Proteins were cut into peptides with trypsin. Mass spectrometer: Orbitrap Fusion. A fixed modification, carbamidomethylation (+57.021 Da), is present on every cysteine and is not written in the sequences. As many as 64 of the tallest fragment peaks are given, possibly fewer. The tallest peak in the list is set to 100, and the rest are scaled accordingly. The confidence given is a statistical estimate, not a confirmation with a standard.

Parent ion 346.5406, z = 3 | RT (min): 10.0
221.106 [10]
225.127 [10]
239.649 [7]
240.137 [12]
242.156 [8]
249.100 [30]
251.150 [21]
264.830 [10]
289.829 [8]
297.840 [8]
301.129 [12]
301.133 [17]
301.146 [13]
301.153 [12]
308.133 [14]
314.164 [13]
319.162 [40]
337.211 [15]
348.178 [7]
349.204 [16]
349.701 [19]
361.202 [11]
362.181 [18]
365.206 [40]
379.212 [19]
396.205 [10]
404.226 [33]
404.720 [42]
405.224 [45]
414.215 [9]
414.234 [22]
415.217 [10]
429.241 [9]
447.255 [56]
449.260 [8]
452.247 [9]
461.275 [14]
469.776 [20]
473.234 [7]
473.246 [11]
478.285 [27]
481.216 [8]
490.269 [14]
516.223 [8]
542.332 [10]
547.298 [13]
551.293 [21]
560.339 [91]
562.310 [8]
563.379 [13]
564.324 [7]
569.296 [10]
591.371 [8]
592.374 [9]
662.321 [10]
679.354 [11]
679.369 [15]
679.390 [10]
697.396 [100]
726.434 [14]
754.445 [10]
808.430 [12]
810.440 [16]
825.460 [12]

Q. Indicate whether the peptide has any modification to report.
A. None to report.

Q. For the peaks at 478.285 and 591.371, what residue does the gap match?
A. Observed difference: 113.086. Matching residue: leucine or isoleucine (L/I). Residue mass: 113.084.

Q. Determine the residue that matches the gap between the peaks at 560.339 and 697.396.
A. The interval measures 137.057 and matches histidine (H), residue mass 137.059.

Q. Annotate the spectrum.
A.
| m/z | ion |
|---|---|
| 319.162 | y3 +GDK |
| 447.255 | y4 +K |
| 560.339 | y5 +L |
| 697.396 | y6 +H |
| 349.204 | y6^2 |
| 825.460 | y7 +Q |
| 469.776 | y8^2 +L |
| 478.285 | b4 |
| 591.371 | b5 +L |
| 301.153 | y3-18 |
| 429.241 | y4-18 |
| 542.332 | y5-18 |
| 679.390 | y6-18 |
| 808.430 | y7-17 |
| 404.226 | y7-18^2 |
| 404.720 | y7-17^2 |
| 251.150 | int. HL |
| 379.212 | int. LQH |
| 414.234 | int. LKGD |

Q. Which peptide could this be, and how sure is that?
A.
1) VLQHLKGDK	0.99

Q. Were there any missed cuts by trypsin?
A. The chain stayed uncut after K6, which makes 1.